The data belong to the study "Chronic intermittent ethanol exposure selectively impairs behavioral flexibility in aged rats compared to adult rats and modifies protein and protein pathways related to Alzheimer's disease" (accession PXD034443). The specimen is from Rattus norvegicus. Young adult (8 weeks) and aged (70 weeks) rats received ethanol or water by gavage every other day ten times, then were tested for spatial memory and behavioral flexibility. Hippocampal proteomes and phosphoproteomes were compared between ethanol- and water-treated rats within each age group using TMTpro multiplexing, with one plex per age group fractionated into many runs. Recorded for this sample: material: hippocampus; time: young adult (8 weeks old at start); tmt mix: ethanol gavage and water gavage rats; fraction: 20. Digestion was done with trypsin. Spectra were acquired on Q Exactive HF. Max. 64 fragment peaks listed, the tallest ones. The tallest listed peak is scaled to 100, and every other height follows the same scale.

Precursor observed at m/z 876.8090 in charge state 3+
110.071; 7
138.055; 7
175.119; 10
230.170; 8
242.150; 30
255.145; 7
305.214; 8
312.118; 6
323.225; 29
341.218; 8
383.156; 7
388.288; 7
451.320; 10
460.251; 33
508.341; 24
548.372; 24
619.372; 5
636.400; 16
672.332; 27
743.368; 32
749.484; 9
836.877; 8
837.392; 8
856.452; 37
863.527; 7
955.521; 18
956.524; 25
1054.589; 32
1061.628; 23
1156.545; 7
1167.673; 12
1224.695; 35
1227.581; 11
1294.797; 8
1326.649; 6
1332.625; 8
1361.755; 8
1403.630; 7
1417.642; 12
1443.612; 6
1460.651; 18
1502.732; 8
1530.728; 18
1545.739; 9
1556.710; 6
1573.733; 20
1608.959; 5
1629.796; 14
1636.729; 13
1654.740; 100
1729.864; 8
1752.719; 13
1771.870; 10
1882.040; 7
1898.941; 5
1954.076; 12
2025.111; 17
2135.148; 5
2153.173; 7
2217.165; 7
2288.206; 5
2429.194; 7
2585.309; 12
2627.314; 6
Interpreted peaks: 451.320 y1 +K(tmtpro), 508.341 y2 +G, 636.400 y3 +Q, 749.484 y4 +L, 863.527 y5 +N, 1061.628 y7 +PT, 1608.959 y9 +K(tmtpro)D, 2217.165 y14, 2288.206 y15 +A, 242.150 b2 +LQ, 341.218 b3 +V, 619.372 y3-NH3, 305.214 cleaved tag
First choice: LQVASDENYK(tmtpro)DPTNLQGK(tmtpro) (very high, 99%)
Modified residues: a TMTpro tag on K10 and a TMTpro tag on K18 | Molecular formula: C102[13C]14H188N26[15N]4O38 | Monoisotopic mass: 2627.4052 Da | Precursor error: -0.0 ppm | Share of listed intensity explained: 17%